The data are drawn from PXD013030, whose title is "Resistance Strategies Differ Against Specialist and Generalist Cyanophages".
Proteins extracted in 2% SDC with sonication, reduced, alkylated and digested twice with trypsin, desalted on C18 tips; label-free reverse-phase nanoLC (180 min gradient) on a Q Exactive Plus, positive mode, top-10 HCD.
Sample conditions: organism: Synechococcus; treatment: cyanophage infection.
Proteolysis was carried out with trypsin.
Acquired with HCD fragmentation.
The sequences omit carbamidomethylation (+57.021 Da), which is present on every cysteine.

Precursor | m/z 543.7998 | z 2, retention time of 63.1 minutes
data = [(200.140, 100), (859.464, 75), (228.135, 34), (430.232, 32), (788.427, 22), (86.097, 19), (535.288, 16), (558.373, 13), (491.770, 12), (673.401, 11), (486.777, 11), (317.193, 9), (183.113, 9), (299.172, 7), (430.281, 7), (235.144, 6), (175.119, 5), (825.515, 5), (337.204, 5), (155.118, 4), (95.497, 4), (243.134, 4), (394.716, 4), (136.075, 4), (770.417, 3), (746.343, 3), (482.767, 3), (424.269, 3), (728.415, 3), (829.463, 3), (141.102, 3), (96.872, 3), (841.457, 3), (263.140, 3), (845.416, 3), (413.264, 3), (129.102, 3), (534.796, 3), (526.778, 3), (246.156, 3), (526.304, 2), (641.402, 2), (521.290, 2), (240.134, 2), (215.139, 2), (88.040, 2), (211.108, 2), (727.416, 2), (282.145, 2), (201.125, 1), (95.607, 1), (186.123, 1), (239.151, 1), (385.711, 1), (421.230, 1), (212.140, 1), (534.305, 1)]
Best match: NIADDKIAAR 0.99
Modified residues: none
Precursor error: +2.0 ppm
Matched intensity: 78%
Backbone bonds with an ion: 9 of 9
Measured neutral mass: 1085.585 Da
Order taken from the database: none
Ions assigned:
* 86.10 = immonium L/I
* 88.04 = immonium D
* 175.12 = y1
* 200.14 = a2
* 211.11 = b2-NH3
* 228.14 = b2
* 246.16 = y2
* 282.15 = b3-NH3
* 299.17 = b3
* 317.19 = y3
* 337.20 = y6 2+
* 385.71 = b7 2+
* 394.72 = y7 2+
* 421.23 = b8 2+
* 430.23 = y8 2+
* 430.28 = y4
* 486.78 = y9 2+
* 534.80 = p-H2O 2+
* 535.29 = p-NH3 2+
* 558.37 = y5
* 673.40 = y6
* 788.43 = y7
* 859.46 = y8